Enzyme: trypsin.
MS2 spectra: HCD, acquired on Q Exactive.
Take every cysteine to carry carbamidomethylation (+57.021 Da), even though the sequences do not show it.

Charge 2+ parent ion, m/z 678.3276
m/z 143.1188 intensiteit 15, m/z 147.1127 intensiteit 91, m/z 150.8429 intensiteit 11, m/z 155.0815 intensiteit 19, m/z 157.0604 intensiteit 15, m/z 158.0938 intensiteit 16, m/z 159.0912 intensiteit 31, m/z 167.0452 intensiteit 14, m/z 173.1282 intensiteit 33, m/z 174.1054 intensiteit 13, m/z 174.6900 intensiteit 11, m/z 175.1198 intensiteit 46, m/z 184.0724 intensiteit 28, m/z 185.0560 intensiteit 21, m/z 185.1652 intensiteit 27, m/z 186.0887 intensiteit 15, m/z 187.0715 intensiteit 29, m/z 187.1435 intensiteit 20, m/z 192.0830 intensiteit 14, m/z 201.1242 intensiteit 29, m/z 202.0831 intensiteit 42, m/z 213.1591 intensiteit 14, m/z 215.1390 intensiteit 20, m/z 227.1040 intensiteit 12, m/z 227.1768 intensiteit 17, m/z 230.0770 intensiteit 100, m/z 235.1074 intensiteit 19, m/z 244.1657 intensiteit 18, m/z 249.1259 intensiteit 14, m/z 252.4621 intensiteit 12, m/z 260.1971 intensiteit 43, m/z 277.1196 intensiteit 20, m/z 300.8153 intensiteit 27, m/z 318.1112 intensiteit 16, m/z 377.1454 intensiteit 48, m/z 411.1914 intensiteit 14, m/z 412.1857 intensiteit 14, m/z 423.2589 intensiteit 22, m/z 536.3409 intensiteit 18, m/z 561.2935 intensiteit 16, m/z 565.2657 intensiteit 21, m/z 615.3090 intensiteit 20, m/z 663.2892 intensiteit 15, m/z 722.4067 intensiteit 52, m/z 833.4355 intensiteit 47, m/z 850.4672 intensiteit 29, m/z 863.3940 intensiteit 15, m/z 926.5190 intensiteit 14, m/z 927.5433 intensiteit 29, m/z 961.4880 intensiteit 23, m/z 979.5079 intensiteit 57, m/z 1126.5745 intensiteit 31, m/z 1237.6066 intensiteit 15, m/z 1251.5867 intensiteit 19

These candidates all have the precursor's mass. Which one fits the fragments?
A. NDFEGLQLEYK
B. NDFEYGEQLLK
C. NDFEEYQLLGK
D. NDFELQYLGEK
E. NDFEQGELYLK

E: NDFEQGELYLK. Matched ions (b and y): 6 for A, 7 for B, 6 for C, 6 for D and 10 for E.

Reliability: 99%
Interpreted peaks: {"147.1127": "y1", "260.1971": "y2", "423.2589": "y3", "536.3409": "y4", "722.4067": "y6", "850.4672": "y7", "979.5079": "y8", "1126.5745": "y9", "230.0770": "b2", "377.1454": "b3", "833.4355": "y7-NH3", "202.0831": "a2", "158.0938": "QG-CO internal", "186.0887": "QG internal", "187.0715": "GE internal", "277.1196": "FE internal"}